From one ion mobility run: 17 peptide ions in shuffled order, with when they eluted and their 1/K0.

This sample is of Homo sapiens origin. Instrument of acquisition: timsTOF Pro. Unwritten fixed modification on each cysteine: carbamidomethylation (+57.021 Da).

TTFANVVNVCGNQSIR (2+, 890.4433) RT 56.3 min; 1/K0 = 1.104
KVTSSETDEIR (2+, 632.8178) RT 17.4 min; 1/K0 = 0.955
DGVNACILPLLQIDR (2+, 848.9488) RT 94.3 min; 1/K0 = 1.074
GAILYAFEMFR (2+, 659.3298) RT 91.2 min; 1/K0 = 0.998
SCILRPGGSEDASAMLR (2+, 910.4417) RT 48.0 min; 1/K0 = 1.137
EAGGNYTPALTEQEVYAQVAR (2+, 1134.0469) RT 66.9 min; 1/K0 = 1.237
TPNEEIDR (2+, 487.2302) RT 19.2 min; 1/K0 = 0.819
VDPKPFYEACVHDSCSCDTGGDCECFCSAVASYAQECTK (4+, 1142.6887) RT 65.8 min; 1/K0 = 0.990
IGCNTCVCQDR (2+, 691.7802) RT 23.1 min; 1/K0 = 0.938
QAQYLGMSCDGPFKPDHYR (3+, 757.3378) RT 48.5 min; 1/K0 = 0.944
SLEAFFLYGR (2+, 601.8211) RT 80.1 min; 1/K0 = 0.933
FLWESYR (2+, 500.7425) RT 57.3 min; 1/K0 = 0.852
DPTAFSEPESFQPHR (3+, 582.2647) RT 47.7 min; 1/K0 = 0.849
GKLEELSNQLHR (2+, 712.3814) RT 34.4 min; 1/K0 = 1.034
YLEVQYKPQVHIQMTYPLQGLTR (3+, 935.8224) RT 74.3 min; 1/K0 = 1.048
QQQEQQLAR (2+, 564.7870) RT 13.8 min; 1/K0 = 0.890
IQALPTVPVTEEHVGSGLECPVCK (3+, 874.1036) RT 64.4 min; 1/K0 = 1.022